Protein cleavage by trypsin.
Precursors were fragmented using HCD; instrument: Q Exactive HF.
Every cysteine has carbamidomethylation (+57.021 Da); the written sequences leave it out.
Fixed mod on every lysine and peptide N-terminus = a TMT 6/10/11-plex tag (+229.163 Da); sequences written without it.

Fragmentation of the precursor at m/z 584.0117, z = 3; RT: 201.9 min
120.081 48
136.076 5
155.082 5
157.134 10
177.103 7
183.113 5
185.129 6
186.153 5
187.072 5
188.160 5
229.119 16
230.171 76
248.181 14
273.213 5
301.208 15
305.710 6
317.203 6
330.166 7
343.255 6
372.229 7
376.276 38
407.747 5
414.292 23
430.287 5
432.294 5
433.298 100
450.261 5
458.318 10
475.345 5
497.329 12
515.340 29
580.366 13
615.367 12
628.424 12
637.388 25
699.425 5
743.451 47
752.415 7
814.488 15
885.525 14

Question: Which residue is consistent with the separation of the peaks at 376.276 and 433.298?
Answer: Difference 57.022, in line with glycine (G) (residue mass 57.021).

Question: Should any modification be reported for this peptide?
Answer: No reportable modification.

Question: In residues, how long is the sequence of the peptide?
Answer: 13 residues.

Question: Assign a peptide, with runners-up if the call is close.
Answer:
* AITIDAALDGFGK: confident

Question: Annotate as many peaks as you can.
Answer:
imm. F	120.081
internal AL-CO	157.134
internal AL	185.129
internal DA	187.072
internal ID	229.119
whole tag	230.171
a(1)	273.213
b(1)	301.208
internal TID	330.166
y(1)	376.276
b(2)	414.292
y(2)	433.298
b(3)-H2O	497.329
b(3)	515.340
y(3)	580.366
b(4)	628.424
y(4)	637.388
b(5)	743.451
y(5)	752.415
b(6)	814.488
b(7)	885.525

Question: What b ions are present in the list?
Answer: b1, b2, b3, b4, b5, b6 and b7.

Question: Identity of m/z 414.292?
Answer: The identity of the m/z 414.292 peak is b(2): the first 2 residues (AI), charge 1+.